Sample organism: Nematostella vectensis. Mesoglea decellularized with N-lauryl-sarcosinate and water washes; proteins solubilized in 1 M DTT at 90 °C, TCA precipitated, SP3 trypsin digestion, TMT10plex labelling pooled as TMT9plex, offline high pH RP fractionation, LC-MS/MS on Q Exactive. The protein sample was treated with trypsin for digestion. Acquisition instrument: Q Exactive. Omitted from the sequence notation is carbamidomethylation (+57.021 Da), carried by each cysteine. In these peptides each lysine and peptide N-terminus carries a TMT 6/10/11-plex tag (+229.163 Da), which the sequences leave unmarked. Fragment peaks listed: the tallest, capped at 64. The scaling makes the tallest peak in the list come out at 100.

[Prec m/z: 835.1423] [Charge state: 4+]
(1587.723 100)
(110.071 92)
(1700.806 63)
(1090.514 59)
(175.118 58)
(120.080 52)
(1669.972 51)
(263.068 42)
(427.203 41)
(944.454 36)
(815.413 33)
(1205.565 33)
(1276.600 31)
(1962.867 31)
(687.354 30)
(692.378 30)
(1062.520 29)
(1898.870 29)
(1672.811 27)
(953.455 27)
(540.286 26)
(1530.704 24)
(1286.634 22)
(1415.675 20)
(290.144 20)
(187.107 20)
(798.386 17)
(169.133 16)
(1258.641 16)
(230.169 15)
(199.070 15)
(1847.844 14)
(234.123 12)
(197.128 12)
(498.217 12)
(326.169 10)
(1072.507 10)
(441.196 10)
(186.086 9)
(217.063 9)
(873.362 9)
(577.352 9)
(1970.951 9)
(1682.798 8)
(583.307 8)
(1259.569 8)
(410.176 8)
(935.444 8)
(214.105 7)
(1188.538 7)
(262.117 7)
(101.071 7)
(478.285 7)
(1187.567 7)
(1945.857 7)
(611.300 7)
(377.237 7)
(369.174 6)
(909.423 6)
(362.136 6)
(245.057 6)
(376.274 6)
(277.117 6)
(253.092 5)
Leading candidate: FTVDCTHPVEDGIM(ox)DVANFEQFLHDR
Conf.: 0.99
Other candidates: none close
Formula: C143[13C]4H218N37[15N]O47S2
Theoretical neutral mass: 3336.5383 Da
Share of listed intensity explained: 89%
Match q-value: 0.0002
Species: Nematostella vectensis
Observed mass: 3336.540 Da
Peaks accounted for:
101.071	imm Q
110.071	imm H
120.080	imm F
169.133	int PV-CO
175.118	y1
186.086	int AN
197.128	int PV
214.105	y3++
230.169	tag ion
234.123	int NF-CO
253.092	int HD
262.117	int NF
263.068	int M(ox)D
277.117	int FE
290.144	y2
326.169	int PVE
362.136	int M(ox)DV
377.237	b1
410.176	y3-NH3
427.203	y3
441.196	int PVED
478.285	b2
498.217	int PVEDG
540.286	y4
577.352	b3
611.300	int PVEDGI
687.354	y5
692.378	b4
798.386	y6-NH3
815.413	y6
935.444	b6-H2O
944.454	y7
953.455	b6
1062.520	a7
1072.507	b7-H2O
1090.514	b7
1187.567	b8
1188.538	y9-NH3
1205.565	y9
1258.641	a9
1259.569	y10-NH3
1276.600	y10
1286.634	b9
1415.675	b10
1530.704	b11
1587.723	b12
1672.811	a13
1682.798	b13-H2O
1700.806	b13
1847.844	b14
1898.870	b15-CH4SO
1962.867	b15